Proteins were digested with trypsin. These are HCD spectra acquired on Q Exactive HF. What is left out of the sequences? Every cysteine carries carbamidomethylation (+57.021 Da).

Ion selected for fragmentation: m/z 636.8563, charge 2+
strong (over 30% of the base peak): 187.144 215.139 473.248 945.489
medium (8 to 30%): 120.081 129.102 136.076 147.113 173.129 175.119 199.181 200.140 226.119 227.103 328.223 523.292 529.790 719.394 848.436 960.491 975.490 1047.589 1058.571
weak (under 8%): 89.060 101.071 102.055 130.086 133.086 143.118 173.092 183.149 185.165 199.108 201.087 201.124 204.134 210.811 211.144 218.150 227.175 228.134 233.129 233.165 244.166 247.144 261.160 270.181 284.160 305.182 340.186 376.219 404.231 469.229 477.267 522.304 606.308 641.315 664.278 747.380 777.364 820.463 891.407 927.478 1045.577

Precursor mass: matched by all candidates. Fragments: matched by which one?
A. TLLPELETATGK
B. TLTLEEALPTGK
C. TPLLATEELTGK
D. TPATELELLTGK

The answer is A, TLLPELETATGK.

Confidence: high, 99%
Assigned peaks: 215.139 b2, 945.489 y9, 187.144 a2, 473.248 y9^2+, 719.394 y7, 227.103 internal PE, 199.181 internal LL-CO, 1058.571 y10, 848.436 y8, 147.113 y1, 529.790 y10^2+, 129.102 y1-H2O, 328.223 b3, 477.267 y5, 199.108 internal PE-CO, 606.308 y6, 340.186 internal LPE, 469.229 internal PELE, 130.086 y1-NH3, 183.149 internal LP-CO, 305.182 y3, 173.092 internal TA, 211.144 internal LP, 927.478 y9-H2O, 204.134 y2, 227.175 internal LL, 641.315 internal PELETA, 376.219 y4, 102.055 immonium E